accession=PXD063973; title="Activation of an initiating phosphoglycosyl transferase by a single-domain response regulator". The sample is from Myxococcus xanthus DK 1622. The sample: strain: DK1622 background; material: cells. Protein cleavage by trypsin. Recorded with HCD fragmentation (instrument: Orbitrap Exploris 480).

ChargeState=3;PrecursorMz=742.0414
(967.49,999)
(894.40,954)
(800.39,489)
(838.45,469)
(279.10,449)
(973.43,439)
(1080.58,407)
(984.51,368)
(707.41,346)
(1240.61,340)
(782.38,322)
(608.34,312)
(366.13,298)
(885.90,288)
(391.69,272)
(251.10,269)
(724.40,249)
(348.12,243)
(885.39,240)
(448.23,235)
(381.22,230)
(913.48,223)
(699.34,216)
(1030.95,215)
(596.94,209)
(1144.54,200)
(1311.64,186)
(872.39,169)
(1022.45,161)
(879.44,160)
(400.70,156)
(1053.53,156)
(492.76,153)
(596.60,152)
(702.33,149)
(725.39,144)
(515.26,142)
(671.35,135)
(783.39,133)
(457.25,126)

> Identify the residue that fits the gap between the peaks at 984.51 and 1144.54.
The gap comes to 160.03. The residue that fits is cysteine (C) with carbamidomethylation, residue mass 160.03.

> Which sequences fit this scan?
AGNKGAEATLAC(cam)IEMVNLYAK (99%)

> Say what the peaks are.
381.22 y3, 608.34 y5, 707.41 y6, 838.45 y7, 967.49 y8, 1080.58 y9, 1240.61 y10, 1311.64 y11, 699.34 b8, 800.39 b9, 400.70 b9 2+, 913.48 b10, 457.25 b10 2+, 984.51 b11, 492.76 b11 2+, 1144.54 b12, 782.38 b9-H2O, 391.69 b9-H2O 2+, 448.23 b10-H2O 2+, 671.35 a8

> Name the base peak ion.
Ion: y8. m/z: 967.49. Corresponds to the last 8 residues (EMVNLYAK), charge 1+.

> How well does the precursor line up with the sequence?
m/z calculated: 742.0415. Resulting error: -0.2 ppm.